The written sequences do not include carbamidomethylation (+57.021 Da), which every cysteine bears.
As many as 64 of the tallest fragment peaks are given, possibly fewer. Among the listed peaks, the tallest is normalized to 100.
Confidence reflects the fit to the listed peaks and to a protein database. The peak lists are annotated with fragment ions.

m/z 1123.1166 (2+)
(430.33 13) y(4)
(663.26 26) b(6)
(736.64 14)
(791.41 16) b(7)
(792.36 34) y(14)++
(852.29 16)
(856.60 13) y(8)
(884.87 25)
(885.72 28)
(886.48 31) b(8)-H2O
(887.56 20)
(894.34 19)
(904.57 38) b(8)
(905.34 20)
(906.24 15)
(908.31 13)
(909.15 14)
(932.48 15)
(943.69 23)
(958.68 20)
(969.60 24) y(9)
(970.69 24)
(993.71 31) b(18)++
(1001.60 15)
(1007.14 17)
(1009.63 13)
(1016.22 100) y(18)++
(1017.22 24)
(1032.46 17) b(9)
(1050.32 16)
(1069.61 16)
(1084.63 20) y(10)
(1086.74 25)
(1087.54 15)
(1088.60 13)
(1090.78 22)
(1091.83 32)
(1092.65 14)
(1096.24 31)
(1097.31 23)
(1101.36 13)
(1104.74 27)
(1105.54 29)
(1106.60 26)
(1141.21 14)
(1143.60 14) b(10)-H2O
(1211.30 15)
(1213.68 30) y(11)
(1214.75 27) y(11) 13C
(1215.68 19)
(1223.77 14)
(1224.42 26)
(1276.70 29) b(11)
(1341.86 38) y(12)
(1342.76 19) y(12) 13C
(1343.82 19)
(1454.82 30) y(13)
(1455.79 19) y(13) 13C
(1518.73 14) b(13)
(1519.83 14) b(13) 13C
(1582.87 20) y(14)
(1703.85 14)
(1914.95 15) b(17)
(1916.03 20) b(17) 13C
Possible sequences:
1. VDFDADKLKEN[+0.9840]LEALLVALK (high)
Modified residues: deamidation on N11
Precursor error: -3.0 ppm
Precursor neutral mass: 2244.219 Da
Stretches of unproven order: V1-D2, F3-D6, A14-L16, L19-K20

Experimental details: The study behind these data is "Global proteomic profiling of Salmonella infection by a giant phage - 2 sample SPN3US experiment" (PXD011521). The digesting enzyme was trypsin. Instrument: LTQ Orbitrap Velos. Expect fragment mass errors of up to 0.5 m/z.